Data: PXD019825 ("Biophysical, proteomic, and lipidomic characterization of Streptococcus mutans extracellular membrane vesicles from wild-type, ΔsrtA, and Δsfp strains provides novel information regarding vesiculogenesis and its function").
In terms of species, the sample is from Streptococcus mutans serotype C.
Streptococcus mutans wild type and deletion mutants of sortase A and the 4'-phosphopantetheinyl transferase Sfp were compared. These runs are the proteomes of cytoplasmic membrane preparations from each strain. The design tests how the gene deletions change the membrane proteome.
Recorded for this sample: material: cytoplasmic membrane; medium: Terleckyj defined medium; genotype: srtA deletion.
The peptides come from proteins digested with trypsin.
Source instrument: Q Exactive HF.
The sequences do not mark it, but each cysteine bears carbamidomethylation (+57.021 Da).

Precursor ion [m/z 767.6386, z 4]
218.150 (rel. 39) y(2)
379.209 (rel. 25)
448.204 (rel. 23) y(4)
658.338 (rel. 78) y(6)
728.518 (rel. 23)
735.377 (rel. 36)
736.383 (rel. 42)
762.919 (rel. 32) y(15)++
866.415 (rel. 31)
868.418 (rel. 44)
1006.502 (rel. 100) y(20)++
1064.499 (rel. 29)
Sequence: GISVEAEVGTIGGEEDGIIGRGELAPIDDAK (0.60) / something unlisted (0.40)
Observed mass: 3066.525 Da